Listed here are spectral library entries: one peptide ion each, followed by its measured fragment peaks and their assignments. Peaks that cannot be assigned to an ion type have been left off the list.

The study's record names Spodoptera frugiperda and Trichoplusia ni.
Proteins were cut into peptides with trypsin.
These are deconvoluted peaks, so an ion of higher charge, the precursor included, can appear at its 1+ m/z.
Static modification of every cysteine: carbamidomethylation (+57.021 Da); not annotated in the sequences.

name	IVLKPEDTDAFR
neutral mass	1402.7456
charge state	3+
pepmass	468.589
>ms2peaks
120.081 / 352 immonium F,
175.119 / 401 y1,
185.165 / 2192 a2,
199.107 / 178 int PE-CO,
213.160 / 471 b2,
227.103 / 252 int PE,
242.186 / 449 int LK,
322.186 / 164 y2,
342.129 / 107 int PED,
393.225 / 595 y3,
508.255 / 229 y4,
558.208 / 173 int PEDTD,
609.298 / 577 y5,
724.323 / 781 y6,
853.369 / 727 y7,
932.409 / 245 y8-H2O,
950.422 / 9999 y8,
1078.517 / 1106 y9,
1290.672 / 293 y11
//
How sure: 99%

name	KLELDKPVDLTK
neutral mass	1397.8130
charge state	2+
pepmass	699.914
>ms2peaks
129.102 / 2893 y1-H2O,
130.086 / 345 y1-NH3,
147.112 / 874 y1,
215.140 / 202 int LT,
224.175 / 253 b2-H2O,
230.149 / 243 y2-H2O,
242.187 / 283 b2,
243.135 / 277 int LE,
244.129 / 159 int DK,
248.161 / 1373 y2,
312.155 / 264 int PVD,
353.218 / 189 b3-H2O,
361.243 / 812 y3,
371.228 / 301 b3,
476.280 / 156 y4,
484.312 / 243 b4,
579.321 / 617 y10(2+),
599.342 / 868 b5,
635.867 / 786 y11(2+),
672.394 / 2269 y6,
690.904 / 230 p-H2O(2+),
691.413 / 328 p-NH3(2+),
727.433 / 848 b6,
782.465 / 170 y7-H2O,
800.490 / 1422 y7,
915.518 / 1161 y8,
923.573 / 204 b8,
1028.603 / 1866 y9,
1038.584 / 524 b9,
1139.639 / 310 y10-H2O,
1151.671 / 533 b10,
1157.646 / 2756 y10,
1270.726 / 1606 y11,
1398.828 / 9999 p
//
How sure: 99%

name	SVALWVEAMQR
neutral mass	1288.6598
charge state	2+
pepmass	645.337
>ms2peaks
159.092 / 1195 immonium W,
159.113 / 2776 a2,
175.118 / 731 y1,
187.108 / 3537 b2,
258.144 / 5693 b3,
300.170 / 410 int LW,
343.234 / 501 a4,
371.227 / 415 b4,
505.254 / 1782 y4,
557.307 / 630 b5,
634.298 / 3755 y5,
733.367 / 7197 y6,
919.446 / 9999 y7,
1032.532 / 1976 y8,
1103.581 / 2805 y9
//
How sure: 99%